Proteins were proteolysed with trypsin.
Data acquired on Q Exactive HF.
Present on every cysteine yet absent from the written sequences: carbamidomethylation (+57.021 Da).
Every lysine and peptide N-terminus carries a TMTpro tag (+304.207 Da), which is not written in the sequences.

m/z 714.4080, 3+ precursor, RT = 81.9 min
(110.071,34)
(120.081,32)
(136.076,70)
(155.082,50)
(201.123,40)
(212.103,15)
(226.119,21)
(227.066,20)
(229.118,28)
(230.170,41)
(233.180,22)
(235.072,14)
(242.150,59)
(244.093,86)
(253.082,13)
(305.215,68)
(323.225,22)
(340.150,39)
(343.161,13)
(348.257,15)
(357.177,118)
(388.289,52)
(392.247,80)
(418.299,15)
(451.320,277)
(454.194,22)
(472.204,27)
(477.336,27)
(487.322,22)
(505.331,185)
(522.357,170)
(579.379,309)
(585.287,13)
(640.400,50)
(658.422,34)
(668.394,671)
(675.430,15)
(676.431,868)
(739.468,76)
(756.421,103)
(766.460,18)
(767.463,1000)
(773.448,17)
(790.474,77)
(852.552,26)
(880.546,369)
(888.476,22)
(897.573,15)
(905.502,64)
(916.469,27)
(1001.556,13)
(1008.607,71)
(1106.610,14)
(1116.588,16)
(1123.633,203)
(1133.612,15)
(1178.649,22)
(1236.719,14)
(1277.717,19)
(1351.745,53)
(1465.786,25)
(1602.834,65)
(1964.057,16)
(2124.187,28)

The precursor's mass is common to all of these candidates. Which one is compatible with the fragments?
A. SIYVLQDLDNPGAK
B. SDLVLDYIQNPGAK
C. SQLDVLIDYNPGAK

Answer: A
Totals of matched b and y ions: 17 for A, 8 for B and 8 for C.

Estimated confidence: secure
Fragment matches: 136.076 = imm. Y | 155.082 = int PG | 201.123 = int DL-CO | 212.103 = int NP | 226.119 = int PGA | 229.118 = int DL | 242.150 = int LQ | 244.093 = int QD | 305.215 = tag ion | 343.161 = int LDN | 357.177 = int LQD | 392.247 = b1 | 451.320 = y1 | 472.204 = int QDLD | 477.336 = a2 | 487.322 = b2-H2O | 505.331 = b2 | 522.357 = y2 | 579.379 = y3 | 640.400 = a3 | 658.422 = y4-H2O | 668.394 = b3 | 676.431 = y4 | 739.468 = a4 | 767.463 = b4 | 773.448 = y5-NH3 | 790.474 = y5 | 852.552 = a5 | 880.546 = b5 | 888.476 = y6-NH3 | 905.502 = y6 | 1001.556 = y7-NH3 | 1008.607 = b6 | 1106.610 = b7-NH3 | 1116.588 = y8-NH3 | 1123.633 = b7 | 1133.612 = y8 | 1236.719 = b8 | 1351.745 = b9 | 1465.786 = b10 | 1602.834 = b12-NH3